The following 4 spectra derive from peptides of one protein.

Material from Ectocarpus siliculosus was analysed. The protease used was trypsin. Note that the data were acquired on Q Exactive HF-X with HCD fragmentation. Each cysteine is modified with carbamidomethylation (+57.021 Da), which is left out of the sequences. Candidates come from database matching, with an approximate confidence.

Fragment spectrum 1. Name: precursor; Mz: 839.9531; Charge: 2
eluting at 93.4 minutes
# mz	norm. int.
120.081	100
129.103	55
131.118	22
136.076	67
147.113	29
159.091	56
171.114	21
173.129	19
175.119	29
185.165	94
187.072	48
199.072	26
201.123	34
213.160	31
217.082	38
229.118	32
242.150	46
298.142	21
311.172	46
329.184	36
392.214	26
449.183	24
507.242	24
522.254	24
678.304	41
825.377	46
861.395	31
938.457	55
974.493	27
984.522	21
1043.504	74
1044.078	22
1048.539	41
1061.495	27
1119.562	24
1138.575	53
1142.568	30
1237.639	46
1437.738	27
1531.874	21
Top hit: LQSIVSLLFGSGSEGGK [0.99]
Assigned peaks: Imm-F at 120.081; y(1)-H2O at 129.103; y(1) at 147.113; b(2) at 242.150; b(3)-H2O at 311.172; b(3) at 329.184; y(8) at 678.304; y(9) at 825.377; y(10) at 938.457; y(12) at 1138.575; y(13) at 1237.639

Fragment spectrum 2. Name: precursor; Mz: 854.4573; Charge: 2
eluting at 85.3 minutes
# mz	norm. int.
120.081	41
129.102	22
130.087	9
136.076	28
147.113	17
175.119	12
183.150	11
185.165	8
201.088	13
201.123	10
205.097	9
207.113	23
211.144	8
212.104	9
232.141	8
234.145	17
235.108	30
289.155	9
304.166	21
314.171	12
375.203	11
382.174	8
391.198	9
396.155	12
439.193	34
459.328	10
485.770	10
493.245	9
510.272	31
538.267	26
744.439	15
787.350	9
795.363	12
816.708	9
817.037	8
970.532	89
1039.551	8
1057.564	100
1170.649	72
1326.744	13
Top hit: AYFGVISPEGAASILGR [0.99]
Assigned peaks: Imm-F at 120.081; Imm-Y at 136.076; y(1) at 175.119; internal IS at 201.123; internal FG at 205.097; a(2) at 207.113; y(2) at 232.141; b(2) at 235.108; internal FGV at 304.166; b(3) at 382.174; b(4) at 439.193; y(10)(2+) at 485.770; a(5) at 510.272; b(5) at 538.267; y(8) at 744.439; y(10) at 970.532; y(11)-H2O at 1039.551; y(11) at 1057.564; y(12) at 1170.649; y(14) at 1326.744

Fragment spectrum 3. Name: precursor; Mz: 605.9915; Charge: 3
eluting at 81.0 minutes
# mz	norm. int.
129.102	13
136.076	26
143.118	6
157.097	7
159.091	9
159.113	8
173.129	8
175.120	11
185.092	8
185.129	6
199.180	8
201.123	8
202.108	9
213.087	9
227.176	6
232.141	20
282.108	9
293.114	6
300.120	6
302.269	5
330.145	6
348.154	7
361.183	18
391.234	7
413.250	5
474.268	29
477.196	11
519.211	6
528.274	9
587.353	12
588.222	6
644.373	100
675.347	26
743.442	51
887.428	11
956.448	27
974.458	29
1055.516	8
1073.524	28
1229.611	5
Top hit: KGQVDFPDSVVGLLEGR [0.99]
Assigned peaks: internal VG-CO at 129.102; internal VG at 157.097; y(1) at 175.120; internal PD-CO at 185.092; internal LL-CO at 199.180; internal PD at 213.087; internal LL at 227.176; y(2) at 232.141; internal PDS-H2O at 282.108; internal PDS at 300.120; y(3) at 361.183; b(4) at 413.250; y(4) at 474.268; b(5) at 528.274; y(5) at 587.353; y(6) at 644.373; b(6) at 675.347; y(7) at 743.442; b(8) at 887.428; b(9)-H2O at 956.448; b(9) at 974.458; b(10)-H2O at 1055.516; b(10) at 1073.524; b(12) at 1229.611

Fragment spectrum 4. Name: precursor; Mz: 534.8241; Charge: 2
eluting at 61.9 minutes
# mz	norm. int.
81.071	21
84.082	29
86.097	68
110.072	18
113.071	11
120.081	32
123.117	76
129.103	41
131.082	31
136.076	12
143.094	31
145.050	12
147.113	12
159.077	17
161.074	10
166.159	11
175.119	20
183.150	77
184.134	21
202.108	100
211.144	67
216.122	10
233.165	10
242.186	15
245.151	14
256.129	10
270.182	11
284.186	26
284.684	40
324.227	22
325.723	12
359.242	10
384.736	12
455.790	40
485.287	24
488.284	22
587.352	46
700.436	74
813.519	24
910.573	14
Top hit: SAPLLVEAIR [0.99]
Assigned peaks: Imm-L/I at 86.097; a(2) at 131.082; b(2) at 159.077; y(1) at 175.119; b(3) at 256.129; internal PLL at 324.227; y(3) at 359.242; y(8)(2+) at 455.790; y(4) at 488.284; y(5) at 587.352; y(6) at 700.436; y(7) at 813.519; y(8) at 910.573

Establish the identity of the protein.
acetyl-CoA carboxytransferase (Esi_0038_0129, D8LM14).

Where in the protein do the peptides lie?
LQSIVSLLFGSGSEGGK (255-271), AYFGVISPEGAASILGR (451-467), SAPLLVEAIR (790-799), KGQVDFPDSVVGLLEGR (974-990).

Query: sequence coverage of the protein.
Coverage 5% (61/1235 residues).